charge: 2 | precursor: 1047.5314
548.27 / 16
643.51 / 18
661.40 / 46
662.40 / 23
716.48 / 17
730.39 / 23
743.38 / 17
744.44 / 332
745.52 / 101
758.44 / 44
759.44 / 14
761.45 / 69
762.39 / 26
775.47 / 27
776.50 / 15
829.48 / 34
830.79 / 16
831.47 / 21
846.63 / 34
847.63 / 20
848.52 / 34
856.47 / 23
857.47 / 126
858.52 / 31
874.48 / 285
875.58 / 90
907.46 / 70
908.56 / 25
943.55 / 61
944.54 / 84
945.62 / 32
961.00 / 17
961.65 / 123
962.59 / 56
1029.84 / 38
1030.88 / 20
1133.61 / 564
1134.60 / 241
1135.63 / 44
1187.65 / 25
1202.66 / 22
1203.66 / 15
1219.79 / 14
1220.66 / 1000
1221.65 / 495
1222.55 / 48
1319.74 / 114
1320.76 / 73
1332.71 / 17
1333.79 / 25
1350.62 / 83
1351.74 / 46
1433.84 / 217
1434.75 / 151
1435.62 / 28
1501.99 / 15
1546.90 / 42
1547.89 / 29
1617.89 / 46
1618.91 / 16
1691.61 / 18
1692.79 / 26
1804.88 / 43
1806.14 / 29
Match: YALEAINVSPEYPMLIDR (confidence 0.99)
Modified residues: none
Calculated monoisotopic mass: 2093.0503 Da
Precursor mass error: -1.0 ppm
Peak labels:
* 1220.66 = y10
* 1133.61 = y9
* 1221.65 = y10 iso1
* 744.44 = y6
* 874.48 = b8
* 1134.60 = y9 iso1
* 1433.84 = y12
* 1434.75 = y12 iso1
* 857.47 = b8-17
* 961.65 = b9
* 1319.74 = y11
* 745.52 = y6 iso1
* 875.58 = b8 iso1
* 944.54 = b9-17
* 1350.62 = b12
* 1320.76 = y11 iso1
* 907.46 = y7
* 943.55 = b9-18
* 962.59 = b9 iso1
* 1617.89 = y14
* 1351.74 = b12 iso1
* 661.40 = b6
* 758.44 = b7-17
* 1804.88 = b16
* 1546.90 = y13
* 846.63 = a8
* 945.62 = b9-17 iso1
* 858.52 = b8-17 iso1
* 1547.89 = y13 iso1
* 775.47 = b7
* 1187.65 = b11
* 908.56 = y7 iso1
* 1333.79 = b12-17
* 856.47 = b8-18
* 662.40 = b6 iso1
* 1202.66 = y10-18
* 1332.71 = b12-18
* 1618.91 = y14 iso1
* 776.50 = b7 iso1
* 759.44 = b7-17 iso1

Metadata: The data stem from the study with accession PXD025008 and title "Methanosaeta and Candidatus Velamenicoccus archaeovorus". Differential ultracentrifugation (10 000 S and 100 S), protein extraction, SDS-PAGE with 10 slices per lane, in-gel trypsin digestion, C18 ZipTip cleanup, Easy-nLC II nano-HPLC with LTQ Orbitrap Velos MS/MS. Sample details: run type: fraction series; organism: Methanosaeta and Candidatus Velamenicoccus archaeovorus (enrichment culture); material: cells; medium: methanogenic medium with limonene as carbon source; extract: 10 000 S pellet (10kS cells); fraction: gel slice 01. Proteolysis was carried out with trypsin. These are CID spectra acquired on LTQ Orbitrap Velos. Fragment masses are of low resolution, good to about 0.5 m/z.